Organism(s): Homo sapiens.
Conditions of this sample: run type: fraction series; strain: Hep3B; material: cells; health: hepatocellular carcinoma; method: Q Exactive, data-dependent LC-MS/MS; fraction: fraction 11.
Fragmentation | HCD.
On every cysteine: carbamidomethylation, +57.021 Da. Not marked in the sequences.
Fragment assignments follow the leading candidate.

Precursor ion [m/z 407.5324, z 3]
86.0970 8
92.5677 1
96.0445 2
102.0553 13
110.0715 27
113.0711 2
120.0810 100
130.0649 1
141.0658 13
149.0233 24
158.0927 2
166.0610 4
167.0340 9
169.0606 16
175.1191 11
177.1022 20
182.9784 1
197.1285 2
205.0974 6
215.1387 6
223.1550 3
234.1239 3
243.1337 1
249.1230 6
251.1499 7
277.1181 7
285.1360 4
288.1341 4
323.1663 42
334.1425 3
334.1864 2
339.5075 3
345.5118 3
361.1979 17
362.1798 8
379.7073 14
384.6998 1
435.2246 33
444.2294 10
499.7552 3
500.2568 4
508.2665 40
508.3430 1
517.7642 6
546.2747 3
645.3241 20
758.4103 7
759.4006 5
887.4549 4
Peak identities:
175.1191 y1 +R
361.1979 y2 +W
508.2665 y3 +F
645.3241 y4 +H
323.1663 y4(2+)
758.4103 y5 +L
379.7073 y5(2+)
887.4549 y6 +E
444.2294 y6(2+)
517.7642 y7(2+) +F
345.5118 y7(3+)
546.2747 y8(2+) +G
334.1425 b3 +EGF
158.0927 y1-NH3
435.2246 y6-H2O(2+)
169.0606 b2-H2O
102.0553 a1
177.1022 int GF-CO
205.0974 int GF
215.1387 int EL-CO
223.1550 int LH-CO
243.1337 int EL
249.1230 int FE-CO
251.1499 int LH
277.1181 int FE
285.1360 int HF
86.0970 Imm-L/I
110.0715 Imm-H
120.0810 Imm-F
Rank 1: EGFELHFWR
Assignment confidence: 99%
Modifications: none | Chemical formula: C59H77N15O14 | Theoretical neutral mass: 1219.5774 Da | Intensity explained: 82%